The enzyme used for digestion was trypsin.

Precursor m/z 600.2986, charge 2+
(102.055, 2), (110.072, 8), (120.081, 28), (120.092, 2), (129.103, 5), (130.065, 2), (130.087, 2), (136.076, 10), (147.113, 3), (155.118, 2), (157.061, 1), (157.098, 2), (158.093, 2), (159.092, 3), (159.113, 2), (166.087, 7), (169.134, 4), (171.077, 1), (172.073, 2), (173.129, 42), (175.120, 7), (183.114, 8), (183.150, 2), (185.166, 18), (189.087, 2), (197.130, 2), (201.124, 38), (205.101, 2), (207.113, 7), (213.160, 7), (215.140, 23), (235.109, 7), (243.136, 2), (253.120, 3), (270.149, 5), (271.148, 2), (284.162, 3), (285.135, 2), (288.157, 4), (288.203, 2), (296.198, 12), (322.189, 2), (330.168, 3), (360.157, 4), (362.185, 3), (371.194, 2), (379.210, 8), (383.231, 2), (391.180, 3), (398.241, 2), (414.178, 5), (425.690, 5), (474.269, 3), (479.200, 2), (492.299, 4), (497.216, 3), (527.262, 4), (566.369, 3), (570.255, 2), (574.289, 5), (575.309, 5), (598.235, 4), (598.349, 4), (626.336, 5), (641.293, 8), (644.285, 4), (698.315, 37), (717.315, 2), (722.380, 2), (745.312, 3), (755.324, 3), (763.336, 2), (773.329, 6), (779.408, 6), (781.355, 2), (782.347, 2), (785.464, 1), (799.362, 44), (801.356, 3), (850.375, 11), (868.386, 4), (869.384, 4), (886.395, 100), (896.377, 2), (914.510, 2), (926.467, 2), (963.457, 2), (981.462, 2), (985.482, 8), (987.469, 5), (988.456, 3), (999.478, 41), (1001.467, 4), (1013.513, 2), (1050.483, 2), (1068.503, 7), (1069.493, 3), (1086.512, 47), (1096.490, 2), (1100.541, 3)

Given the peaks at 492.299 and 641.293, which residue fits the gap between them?
gap=148.994; residue=cysteine (C) with methylthio (MMTS) blocking; residue mass=148.997

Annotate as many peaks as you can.
120.081 -> immonium F | 158.093 -> y1-NH3 | 171.077 -> int ST-H2O | 173.129 -> a2 | 175.120 -> y1 | 183.114 -> b2-H2O | 189.087 -> int ST | 201.124 -> b2 | 270.149 -> int SLS-H2O | 288.157 -> int SLS | 296.198 -> b3-H2O | 322.189 -> y2 | 362.185 -> y3-NH3 | 379.210 -> y3 | 383.231 -> b4-H2O | 391.180 -> y7-H2O++ | 492.299 -> y4 | 641.293 -> y5 | 698.315 -> y6 | 781.355 -> y7-H2O | 799.362 -> y7 | 868.386 -> y8-H2O | 869.384 -> y8-H2O isotope | 886.395 -> y8 | 981.462 -> y9-H2O | 999.478 -> y9 | 1068.503 -> y10-H2O | 1069.493 -> y10-NH3 | 1086.512 -> y10

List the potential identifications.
{"ISLSTGC[Methylthio]LGFR": "99%"}

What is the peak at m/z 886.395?
m/z 886.395 corresponds to y8, i.e. the last 8 residues (STGCLGFR), charge 1+.